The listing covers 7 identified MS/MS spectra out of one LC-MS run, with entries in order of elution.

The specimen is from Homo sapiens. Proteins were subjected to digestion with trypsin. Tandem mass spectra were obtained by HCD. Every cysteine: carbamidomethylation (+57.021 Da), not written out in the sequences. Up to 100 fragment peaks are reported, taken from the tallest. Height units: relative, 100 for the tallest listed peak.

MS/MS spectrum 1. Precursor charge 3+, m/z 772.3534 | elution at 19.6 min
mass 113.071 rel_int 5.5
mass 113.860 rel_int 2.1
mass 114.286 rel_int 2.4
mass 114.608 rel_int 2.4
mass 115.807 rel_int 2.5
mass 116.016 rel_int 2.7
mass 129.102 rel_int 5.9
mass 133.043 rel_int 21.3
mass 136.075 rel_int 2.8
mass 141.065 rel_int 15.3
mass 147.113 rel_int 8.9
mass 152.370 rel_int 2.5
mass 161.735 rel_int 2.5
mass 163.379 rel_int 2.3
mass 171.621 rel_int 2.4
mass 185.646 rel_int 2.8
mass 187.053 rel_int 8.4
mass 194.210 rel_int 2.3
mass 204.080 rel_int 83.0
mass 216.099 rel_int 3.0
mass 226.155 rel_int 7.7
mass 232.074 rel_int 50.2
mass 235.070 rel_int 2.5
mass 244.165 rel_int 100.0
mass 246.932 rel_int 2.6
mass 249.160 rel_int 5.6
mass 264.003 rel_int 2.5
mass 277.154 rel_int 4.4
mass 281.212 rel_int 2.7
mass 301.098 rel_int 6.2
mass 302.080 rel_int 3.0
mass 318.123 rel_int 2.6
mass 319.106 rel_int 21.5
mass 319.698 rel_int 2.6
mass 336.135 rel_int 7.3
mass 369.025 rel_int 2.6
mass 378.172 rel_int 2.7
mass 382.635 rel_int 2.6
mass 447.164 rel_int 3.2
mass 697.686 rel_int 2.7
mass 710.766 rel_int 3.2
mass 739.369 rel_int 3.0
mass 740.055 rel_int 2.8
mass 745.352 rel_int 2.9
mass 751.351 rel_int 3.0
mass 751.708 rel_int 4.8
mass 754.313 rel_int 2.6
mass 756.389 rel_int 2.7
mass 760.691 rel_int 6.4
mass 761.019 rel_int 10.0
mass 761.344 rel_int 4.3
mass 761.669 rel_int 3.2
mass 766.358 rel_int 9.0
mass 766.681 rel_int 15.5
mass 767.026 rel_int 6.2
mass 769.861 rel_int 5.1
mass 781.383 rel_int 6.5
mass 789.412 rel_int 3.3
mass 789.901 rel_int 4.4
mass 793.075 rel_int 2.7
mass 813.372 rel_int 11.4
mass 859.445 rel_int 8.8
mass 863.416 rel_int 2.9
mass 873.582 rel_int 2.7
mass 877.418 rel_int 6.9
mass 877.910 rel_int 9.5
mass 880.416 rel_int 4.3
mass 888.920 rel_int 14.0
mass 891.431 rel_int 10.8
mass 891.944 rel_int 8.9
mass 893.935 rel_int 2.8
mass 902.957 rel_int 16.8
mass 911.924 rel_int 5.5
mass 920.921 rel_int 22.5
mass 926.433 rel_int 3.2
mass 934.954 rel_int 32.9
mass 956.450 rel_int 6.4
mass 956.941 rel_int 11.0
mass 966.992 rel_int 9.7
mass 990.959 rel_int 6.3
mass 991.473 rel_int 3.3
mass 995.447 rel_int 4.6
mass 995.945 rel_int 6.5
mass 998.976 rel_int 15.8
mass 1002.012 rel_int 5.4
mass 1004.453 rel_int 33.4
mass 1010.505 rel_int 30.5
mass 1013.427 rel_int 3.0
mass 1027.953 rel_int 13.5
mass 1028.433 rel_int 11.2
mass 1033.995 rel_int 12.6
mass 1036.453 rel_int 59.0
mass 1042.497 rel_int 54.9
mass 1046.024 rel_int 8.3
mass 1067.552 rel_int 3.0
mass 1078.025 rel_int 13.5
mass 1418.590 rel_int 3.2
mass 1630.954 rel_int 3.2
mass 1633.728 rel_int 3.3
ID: CASQSGM[+15.9949]TAYGTRRHLYDPK
Reliability: 90%
Modifications: oxidation on M7 | Formula: C96H151N31O32S2 | Backbone bonds with an ion: 8 of 19
Ions assigned:
129.102: y1-H2O+
133.043: a1+
136.075: imm(Y)
147.113: y1+
204.080: a2+
216.099: internal SQ
226.155: y2-H2O+
232.074: b2+
244.165: y2+
249.160: internal LY-CO
277.154: internal LY
301.098: b3-H2O+
319.106: b3+
447.164: b4+
766.358: prec-H2O+++
766.681: prec-NH3+++
789.412: y13++
859.445: y15-CH4SO++
891.431: y15++
902.957: y16-CH4SO++
926.433: y16-NH3++
934.954: y16++
998.976: y17++
1010.505: y18-CH4SO++
1033.995: y18-NH3++
1036.453: b18++
1042.497: y18++
1046.024: y19-CH4SO++
1078.025: y19++

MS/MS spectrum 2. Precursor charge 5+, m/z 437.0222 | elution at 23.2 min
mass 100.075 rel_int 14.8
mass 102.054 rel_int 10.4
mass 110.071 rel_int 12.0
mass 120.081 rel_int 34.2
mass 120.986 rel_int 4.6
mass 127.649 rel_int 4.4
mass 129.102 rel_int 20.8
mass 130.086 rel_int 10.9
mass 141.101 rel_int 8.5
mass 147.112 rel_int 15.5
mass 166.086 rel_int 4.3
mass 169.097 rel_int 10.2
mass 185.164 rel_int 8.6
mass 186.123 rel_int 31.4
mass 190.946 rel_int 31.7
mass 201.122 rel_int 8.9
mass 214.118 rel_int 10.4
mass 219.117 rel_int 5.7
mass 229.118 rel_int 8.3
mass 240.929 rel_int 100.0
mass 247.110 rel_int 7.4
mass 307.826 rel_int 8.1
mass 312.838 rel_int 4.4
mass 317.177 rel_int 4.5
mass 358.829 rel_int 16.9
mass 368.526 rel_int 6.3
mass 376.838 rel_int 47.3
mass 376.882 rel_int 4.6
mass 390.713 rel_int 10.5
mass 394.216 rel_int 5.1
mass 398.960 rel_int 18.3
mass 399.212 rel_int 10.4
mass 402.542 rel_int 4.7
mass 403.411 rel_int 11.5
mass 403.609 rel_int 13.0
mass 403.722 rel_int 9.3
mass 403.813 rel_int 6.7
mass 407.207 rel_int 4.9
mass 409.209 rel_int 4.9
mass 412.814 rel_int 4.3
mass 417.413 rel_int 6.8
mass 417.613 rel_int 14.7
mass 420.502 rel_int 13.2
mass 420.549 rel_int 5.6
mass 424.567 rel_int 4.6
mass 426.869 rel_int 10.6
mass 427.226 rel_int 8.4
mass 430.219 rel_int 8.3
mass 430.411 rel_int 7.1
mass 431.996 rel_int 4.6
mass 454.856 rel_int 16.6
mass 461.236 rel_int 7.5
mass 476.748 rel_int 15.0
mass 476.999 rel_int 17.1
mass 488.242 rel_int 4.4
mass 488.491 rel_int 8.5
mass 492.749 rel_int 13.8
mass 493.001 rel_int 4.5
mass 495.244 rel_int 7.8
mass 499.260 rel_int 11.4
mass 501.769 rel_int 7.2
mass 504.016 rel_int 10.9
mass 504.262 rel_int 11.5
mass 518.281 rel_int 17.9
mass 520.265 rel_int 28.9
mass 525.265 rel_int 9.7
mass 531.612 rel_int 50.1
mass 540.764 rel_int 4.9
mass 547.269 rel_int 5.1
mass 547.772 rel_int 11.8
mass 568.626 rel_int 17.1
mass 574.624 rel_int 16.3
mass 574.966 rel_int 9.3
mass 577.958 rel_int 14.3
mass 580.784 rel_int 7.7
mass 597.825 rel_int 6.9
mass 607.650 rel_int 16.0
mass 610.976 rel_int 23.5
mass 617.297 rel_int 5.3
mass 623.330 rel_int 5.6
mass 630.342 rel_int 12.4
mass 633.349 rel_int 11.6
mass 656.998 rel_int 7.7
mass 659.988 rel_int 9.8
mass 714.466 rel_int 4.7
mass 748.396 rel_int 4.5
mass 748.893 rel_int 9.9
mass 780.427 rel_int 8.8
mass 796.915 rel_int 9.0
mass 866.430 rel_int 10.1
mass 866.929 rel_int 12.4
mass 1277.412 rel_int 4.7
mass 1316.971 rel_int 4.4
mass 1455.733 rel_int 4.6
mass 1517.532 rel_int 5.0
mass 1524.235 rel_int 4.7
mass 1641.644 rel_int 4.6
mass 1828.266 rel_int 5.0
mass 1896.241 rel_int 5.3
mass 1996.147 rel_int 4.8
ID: NVM[+15.9949]VEPHRHEGVFICRGK
Reliability: 99%
Modifications: oxidation on M3 | Formula: C93H149N31O26S2 | Backbone bonds with an ion: 11 of 17
Ions assigned:
102.054: imm(E)
110.071: imm(H)
120.081: imm(F)
129.102: y1-H2O+
130.086: y1-NH3+
147.112: y1+
186.123: a2+
214.118: b2+
312.838: y8+++
317.177: y5++
390.713: y6++
430.219: internal ICR
499.260: y12+++
520.265: y4+
525.265: b5-CH4SO+
531.612: y13+++
574.624: y14+++
607.650: y15+++
633.349: y5+
659.988: b16+++
748.396: y12++
780.427: y6+
796.915: y13++

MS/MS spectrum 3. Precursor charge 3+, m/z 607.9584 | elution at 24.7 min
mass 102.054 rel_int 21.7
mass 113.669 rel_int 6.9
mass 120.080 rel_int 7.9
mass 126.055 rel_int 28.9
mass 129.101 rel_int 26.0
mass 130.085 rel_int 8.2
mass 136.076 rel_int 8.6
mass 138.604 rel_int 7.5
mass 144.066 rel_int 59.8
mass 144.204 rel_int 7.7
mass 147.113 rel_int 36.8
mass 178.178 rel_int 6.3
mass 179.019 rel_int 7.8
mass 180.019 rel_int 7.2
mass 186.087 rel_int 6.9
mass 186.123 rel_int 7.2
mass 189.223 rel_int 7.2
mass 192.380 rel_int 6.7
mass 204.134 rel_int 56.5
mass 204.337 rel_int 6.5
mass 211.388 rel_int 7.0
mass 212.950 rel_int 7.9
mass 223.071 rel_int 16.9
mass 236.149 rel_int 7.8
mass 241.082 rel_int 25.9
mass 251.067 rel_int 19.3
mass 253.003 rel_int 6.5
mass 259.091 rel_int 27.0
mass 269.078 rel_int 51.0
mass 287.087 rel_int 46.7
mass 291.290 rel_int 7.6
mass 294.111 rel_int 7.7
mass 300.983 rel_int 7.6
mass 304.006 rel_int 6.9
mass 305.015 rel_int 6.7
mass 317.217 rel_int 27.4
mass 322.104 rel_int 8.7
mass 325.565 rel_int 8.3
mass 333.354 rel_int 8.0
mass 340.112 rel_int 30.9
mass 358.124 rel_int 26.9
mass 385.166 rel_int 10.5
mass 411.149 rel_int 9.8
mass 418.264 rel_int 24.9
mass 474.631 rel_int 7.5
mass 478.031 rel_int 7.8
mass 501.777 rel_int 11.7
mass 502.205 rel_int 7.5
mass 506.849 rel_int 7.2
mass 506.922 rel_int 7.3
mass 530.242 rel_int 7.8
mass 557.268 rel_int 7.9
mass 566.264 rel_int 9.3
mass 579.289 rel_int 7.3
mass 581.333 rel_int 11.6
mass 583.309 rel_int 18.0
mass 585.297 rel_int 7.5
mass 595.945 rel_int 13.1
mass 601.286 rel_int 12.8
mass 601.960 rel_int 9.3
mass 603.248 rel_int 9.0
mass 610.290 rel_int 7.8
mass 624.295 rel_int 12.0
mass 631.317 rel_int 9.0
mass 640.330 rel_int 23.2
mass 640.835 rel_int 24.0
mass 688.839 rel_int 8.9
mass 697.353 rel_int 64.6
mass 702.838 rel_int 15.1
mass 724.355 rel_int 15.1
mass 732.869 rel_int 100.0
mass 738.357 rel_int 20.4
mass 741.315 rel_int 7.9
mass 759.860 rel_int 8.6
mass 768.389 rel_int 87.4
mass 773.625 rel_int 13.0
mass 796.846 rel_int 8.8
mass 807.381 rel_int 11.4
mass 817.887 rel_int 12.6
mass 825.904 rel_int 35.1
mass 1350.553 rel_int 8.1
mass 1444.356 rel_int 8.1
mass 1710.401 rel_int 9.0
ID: [+42.0106]-EDAANNYARGHYTIGK
Reliability: 99%
Modifications: acetylation on the N-terminus | Formula: C78H116N24O27 | Backbone bonds with an ion: 12 of 15
Ions assigned:
102.054: imm(E)
129.101: y1-H2O+
130.085: y1-NH3+
136.076: imm(Y)
144.066: a1+
147.113: y1+
186.087: internal AN
186.123: y2-H2O+
204.134: y2+
259.091: a2+
269.078: b2-H2O+
287.087: b2+
317.217: y3+
340.112: b3-H2O+
358.124: b3+
411.149: b4-H2O+
418.264: y4+
501.777: y9++
581.333: y5+
583.309: y10++
640.330: y11++
640.835: y11++ M+1
688.839: y12-NH3++
697.353: y12++
724.355: y13-NH3++
732.869: y13++
768.389: y14++
825.904: y15++

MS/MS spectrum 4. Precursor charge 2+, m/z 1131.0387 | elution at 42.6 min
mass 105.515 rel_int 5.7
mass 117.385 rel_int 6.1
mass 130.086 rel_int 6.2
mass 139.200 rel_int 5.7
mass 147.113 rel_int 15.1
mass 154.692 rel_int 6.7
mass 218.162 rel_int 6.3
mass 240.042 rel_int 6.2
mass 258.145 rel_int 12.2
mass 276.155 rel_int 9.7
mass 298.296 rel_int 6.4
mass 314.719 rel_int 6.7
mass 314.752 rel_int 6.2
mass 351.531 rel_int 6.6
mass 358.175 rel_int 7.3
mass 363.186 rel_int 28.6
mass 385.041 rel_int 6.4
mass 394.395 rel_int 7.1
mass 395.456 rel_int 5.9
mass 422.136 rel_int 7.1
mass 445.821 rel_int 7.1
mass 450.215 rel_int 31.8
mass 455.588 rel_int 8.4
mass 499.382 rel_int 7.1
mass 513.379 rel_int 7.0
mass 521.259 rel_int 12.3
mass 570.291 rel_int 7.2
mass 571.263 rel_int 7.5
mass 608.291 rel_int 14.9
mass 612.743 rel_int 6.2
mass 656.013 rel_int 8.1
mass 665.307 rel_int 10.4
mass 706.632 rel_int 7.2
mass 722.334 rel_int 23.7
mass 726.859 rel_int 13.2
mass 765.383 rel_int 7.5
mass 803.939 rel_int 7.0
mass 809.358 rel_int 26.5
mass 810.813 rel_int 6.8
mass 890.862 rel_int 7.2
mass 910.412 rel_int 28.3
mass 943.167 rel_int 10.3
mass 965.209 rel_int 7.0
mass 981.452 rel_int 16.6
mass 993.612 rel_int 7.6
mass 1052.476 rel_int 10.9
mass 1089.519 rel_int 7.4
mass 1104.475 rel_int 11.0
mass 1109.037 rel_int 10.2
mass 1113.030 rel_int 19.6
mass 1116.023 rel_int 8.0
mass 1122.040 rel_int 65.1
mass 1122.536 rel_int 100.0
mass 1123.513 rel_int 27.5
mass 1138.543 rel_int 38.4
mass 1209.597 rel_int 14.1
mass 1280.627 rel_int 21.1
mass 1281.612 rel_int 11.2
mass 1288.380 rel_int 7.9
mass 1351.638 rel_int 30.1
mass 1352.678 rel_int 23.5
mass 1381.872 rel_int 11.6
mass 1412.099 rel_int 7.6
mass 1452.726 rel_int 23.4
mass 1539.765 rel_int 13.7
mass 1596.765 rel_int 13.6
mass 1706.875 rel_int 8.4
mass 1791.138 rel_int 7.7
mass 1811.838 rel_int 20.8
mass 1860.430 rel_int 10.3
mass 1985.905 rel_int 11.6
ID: [+42.0106]-VFSVRGTSFDAAATSGGSASSEK
Reliability: 99%
Modifications: acetylation on the N-terminus | Formula: C95H149N27O37 | Backbone bonds with an ion: 13 of 22
Ions assigned:
130.086: y1-NH3+
147.113: y1+
258.145: y2-H2O+
276.155: y2+
358.175: b3-H2O+
363.186: y3+
450.215: y4+
521.259: y5+
608.291: y6+
665.307: y7+
722.334: y8+
726.859: b14++
809.358: y9+
910.412: y10+
981.452: y11+
1052.476: y12+
1122.040: prec-H2O++
1122.536: prec-NH3++
1123.513: y13+
1138.543: b10+
1209.597: b11+
1280.627: b12+
1351.638: b13+
1452.726: b14+
1539.765: b15+
1596.765: b16+
1811.838: b19+
1985.905: b21+

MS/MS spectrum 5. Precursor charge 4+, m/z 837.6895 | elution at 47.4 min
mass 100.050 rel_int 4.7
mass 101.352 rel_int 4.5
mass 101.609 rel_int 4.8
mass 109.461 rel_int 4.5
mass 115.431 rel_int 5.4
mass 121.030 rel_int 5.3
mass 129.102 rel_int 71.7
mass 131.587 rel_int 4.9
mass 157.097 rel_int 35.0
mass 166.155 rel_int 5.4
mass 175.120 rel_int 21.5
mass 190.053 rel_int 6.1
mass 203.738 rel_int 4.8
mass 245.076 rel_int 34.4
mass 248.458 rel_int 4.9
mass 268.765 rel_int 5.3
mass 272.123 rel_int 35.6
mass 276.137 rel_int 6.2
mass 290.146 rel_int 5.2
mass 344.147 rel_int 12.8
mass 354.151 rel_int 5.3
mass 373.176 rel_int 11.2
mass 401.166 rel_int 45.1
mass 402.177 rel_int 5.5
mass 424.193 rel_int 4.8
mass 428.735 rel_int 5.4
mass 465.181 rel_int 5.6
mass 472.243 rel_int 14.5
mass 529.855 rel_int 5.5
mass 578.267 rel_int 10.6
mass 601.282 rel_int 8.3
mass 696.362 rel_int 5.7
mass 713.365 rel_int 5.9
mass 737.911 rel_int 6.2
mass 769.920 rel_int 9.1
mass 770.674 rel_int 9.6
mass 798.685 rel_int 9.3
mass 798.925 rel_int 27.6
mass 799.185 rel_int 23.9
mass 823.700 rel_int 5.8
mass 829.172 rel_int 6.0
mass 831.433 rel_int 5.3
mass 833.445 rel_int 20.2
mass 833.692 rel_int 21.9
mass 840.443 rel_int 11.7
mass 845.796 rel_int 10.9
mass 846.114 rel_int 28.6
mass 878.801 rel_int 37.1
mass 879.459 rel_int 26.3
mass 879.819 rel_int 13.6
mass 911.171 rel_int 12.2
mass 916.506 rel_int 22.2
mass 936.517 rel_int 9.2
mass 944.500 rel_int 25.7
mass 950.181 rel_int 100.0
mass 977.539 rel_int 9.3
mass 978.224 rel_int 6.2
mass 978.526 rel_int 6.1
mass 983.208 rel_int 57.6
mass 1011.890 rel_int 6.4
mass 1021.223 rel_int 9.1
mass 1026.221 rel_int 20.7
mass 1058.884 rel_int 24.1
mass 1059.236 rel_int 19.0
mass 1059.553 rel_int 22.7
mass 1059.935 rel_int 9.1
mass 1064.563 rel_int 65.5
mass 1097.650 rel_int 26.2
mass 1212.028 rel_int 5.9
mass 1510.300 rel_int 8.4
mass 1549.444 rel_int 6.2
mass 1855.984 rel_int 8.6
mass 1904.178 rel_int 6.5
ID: GVDEVTIVNILTNRSNAQRQDIAFAYQRR
Reliability: 90%
Modifications: none | Formula: C143H235N47O46 | Backbone bonds with an ion: 9 of 28
Ions assigned:
129.102: a2+
157.097: b2+
175.120: y1+
245.076: internal DE
272.123: b3+
344.147: internal VDE
401.166: b4+
601.282: b6+
696.362: b7-H2O+
769.920: y26++++
833.445: prec-NH3++++
833.692: prec-NH3++++ M+1
840.443: y6+
845.796: y21+++
878.801: y22+++
916.506: y23+++
950.181: y24+++
983.208: y25+++
1026.221: y26+++
1064.563: y27+++

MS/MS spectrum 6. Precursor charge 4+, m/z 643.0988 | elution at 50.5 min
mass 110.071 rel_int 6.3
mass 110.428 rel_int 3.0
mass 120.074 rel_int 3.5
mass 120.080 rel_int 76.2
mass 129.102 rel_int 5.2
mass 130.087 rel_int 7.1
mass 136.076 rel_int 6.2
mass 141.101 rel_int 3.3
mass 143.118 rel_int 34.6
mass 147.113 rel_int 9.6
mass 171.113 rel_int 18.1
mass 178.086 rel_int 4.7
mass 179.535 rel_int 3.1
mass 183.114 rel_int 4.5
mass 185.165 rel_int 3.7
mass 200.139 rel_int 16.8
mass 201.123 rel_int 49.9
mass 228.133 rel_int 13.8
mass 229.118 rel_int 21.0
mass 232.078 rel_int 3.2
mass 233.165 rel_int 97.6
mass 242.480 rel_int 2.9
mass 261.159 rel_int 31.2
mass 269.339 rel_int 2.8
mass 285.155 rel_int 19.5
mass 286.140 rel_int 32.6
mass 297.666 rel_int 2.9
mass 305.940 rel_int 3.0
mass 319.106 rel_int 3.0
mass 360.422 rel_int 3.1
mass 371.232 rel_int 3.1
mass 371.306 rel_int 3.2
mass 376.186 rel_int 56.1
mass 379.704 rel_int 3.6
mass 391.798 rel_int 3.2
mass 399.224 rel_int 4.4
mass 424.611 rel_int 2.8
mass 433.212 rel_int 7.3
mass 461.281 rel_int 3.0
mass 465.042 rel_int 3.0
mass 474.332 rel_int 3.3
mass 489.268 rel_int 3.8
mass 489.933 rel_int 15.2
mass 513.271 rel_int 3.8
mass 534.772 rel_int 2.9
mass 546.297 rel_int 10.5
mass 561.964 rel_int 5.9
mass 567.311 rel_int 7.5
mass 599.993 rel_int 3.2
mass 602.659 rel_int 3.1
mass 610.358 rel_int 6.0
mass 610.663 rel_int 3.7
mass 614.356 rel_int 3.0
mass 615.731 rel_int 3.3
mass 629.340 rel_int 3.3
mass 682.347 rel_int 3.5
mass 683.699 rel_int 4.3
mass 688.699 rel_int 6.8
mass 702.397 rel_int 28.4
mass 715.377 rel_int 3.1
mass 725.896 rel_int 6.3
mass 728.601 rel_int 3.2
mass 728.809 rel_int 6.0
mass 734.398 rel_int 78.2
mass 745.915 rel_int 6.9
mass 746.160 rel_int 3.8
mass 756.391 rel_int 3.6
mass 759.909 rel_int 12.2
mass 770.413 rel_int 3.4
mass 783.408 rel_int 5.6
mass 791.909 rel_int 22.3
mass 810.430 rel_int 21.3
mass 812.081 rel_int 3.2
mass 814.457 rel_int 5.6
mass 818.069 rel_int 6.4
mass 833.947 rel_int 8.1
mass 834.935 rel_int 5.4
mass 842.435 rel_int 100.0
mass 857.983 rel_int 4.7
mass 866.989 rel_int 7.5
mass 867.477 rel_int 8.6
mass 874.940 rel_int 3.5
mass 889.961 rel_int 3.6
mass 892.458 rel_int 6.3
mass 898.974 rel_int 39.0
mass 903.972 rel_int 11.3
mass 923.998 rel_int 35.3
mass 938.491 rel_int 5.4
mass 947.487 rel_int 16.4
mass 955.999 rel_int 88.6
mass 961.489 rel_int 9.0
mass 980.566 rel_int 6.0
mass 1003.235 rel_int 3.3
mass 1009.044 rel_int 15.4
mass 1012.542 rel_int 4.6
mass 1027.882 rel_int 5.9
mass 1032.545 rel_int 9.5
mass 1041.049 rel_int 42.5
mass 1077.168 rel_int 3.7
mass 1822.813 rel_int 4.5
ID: FIDIGINLTDPM[+15.9949]FRGIYRGVQK
Reliability: 90%
Modifications: oxidation on M12 | Formula: C117H185N31O32S | Backbone bonds with an ion: 10 of 21
Ions assigned:
120.080: imm(F)
129.102: y1-H2O+
130.087: y1-NH3+
136.076: imm(Y)
143.118: internal IG-CO
147.113: y1+
171.113: internal IG
200.139: internal IN-CO
201.123: internal ID-CO
228.133: internal IN
229.118: internal ID
233.165: a2+
261.159: b2+
285.155: internal GIN
286.140: internal DIG
376.186: b3+
399.224: internal IDIG
489.268: b4+
489.933: y12+++
546.297: b5+
561.964: y14+++
702.397: y12-CH4SO++
734.398: y12++
756.391: b7-NH3+
759.909: y13-CH4SO++
770.413: y20+++
783.408: y13-NH3++
791.909: y13++
810.430: y14-CH4SO++
842.435: y14++
889.961: y15-H2O++
898.974: y15++
923.998: y16-CH4SO++
947.487: y16-NH3++
955.999: y16++
1012.542: y17++
1032.545: y18-NH3++
1041.049: y18++

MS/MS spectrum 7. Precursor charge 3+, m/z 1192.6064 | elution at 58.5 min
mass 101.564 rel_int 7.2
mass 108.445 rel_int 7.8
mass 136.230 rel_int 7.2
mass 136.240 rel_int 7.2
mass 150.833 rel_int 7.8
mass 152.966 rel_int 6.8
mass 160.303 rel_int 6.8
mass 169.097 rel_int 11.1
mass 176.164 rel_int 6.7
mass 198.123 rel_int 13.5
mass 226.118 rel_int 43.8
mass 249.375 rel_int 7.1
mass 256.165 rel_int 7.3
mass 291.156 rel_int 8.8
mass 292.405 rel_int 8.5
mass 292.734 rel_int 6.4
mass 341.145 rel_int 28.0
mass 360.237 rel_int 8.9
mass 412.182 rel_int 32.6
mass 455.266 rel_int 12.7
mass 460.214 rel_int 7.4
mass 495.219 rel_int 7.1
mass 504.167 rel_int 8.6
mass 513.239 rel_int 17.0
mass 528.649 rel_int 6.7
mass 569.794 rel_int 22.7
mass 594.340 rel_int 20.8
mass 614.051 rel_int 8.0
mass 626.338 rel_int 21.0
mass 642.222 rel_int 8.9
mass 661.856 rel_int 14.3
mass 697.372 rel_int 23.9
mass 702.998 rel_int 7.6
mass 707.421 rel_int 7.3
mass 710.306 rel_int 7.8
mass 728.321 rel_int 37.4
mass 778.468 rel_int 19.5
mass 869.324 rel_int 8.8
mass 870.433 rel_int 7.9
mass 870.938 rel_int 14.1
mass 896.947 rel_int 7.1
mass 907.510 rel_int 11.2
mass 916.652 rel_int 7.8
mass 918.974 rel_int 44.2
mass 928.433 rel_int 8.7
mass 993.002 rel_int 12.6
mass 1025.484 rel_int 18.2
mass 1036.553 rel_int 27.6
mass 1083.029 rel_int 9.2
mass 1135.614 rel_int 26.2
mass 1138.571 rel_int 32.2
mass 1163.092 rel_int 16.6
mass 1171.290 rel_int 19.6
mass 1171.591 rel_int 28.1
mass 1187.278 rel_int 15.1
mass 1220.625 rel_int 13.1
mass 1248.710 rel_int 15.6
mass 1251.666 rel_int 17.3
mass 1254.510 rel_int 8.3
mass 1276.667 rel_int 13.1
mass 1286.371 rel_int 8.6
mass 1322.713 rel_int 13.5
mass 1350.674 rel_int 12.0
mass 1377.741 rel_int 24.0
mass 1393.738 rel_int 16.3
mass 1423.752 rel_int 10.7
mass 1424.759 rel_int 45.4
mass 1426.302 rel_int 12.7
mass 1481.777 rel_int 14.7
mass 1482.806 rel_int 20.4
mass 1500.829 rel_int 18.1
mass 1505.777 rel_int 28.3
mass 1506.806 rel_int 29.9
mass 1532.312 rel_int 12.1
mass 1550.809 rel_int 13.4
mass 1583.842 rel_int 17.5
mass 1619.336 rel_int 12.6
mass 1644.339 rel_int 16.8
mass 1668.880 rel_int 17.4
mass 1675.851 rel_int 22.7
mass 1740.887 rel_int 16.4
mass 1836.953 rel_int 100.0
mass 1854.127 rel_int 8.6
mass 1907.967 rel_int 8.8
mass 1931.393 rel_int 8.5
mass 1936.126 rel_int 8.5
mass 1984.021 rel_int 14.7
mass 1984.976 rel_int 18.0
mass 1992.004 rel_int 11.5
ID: PQDATTNPSLILAAAQM[+15.9949]PAYQELVEEAIAYGRK
Reliability: 99%
Modifications: oxidation on M17 | Formula: C157H251N41O52S | Backbone bonds with an ion: 24 of 32
Ions assigned:
169.097: internal PA
198.123: a2+
226.118: b2+
256.165: internal LAA
341.145: b3+
360.237: y3+
412.182: b4+
495.219: b5-H2O+
513.239: b5+
594.340: y5+
707.421: y6+
710.306: b7-H2O+
728.321: b7+
778.468: y7+
907.510: y8+
918.974: y16++
1025.484: b10+
1036.553: y9+
1083.029: y19-H2O++
1135.614: y10+
1138.571: b11+
1163.092: y21++
1248.710: y11+
1251.666: b12+
1322.713: b13+
1377.741: y12+
1393.738: b14+
1424.759: y26++
1481.777: y27++
1505.777: y13+
1532.312: y28++
1668.880: y14+
1675.851: y31++
1836.953: y16+
1907.967: b19+
1984.021: y17+